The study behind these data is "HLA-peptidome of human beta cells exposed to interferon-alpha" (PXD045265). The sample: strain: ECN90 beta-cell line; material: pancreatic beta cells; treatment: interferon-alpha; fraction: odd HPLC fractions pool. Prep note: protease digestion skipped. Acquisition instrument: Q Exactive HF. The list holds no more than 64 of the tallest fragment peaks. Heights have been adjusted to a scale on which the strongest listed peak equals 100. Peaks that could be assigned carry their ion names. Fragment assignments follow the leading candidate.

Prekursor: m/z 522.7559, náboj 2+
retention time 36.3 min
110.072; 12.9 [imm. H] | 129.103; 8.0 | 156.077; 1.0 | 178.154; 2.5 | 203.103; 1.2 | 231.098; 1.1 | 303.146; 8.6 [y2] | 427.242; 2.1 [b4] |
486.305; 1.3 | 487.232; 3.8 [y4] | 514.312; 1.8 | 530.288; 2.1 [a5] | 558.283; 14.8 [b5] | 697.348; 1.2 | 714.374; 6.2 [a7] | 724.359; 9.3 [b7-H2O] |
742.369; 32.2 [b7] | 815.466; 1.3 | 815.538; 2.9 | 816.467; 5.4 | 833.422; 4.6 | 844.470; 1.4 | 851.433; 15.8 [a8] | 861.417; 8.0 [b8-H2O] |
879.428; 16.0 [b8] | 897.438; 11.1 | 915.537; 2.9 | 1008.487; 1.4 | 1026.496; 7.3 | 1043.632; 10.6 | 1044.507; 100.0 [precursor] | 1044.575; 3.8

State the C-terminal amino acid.
Phenylalanine (F).

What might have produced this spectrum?
RNGVMPSHF
Probability: 99%